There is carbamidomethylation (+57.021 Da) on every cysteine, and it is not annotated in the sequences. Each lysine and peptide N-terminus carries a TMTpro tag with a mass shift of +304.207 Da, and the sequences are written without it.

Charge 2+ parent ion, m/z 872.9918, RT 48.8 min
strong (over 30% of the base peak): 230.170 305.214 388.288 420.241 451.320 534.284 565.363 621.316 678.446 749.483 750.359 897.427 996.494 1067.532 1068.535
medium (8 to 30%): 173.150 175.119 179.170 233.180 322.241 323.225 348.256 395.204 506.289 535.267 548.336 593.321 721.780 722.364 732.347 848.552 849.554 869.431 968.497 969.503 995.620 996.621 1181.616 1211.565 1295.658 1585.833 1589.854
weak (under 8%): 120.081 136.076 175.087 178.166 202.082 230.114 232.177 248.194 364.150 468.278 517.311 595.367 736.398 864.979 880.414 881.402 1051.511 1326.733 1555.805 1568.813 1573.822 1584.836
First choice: DNSEFVALNK, probability 99%
Modifications: only the fixed ones; Chemical formula: C65[13C]14H127N15[15N]4O24; Precursor error: +2.2 ppm; Bonds covered: 9 of 9; Protein match: Polynucleotide 5'-hydroxyl-kinase NOL9 (Nol9, A0A8I5YBW7); Location: 273-282
Peak assignments: [(120.08, "imm(F)"), (202.08, "internal-NS"), (305.21, "tag ion"), (364.15, "internal-SEF"), (420.24, "b1"), (451.32, "y1"), (506.29, "a2"), (534.28, "b2"), (548.34, "y2-NH3"), (565.36, "y2"), (593.32, "a3"), (621.32, "b3"), (678.45, "y3"), (722.36, "a4"), (732.35, "b4-H2O"), (749.48, "y4"), (750.36, "b4"), (848.55, "y5"), (869.43, "a5"), (897.43, "b5"), (968.50, "a6"), (995.62, "y6"), (996.49, "b6"), (996.62, "y6 13C"), (1067.53, "b7")]

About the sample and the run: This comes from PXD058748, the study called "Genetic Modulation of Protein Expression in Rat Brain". Sample from Rattus norvegicus. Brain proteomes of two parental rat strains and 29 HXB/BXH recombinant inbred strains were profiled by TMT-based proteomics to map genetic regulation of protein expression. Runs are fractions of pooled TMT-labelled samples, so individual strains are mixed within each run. Sample conditions: material: whole brain. Peptides were generated by digestion with trypsin. Acquisition details: instrument Orbitrap Fusion, fragmentation HCD.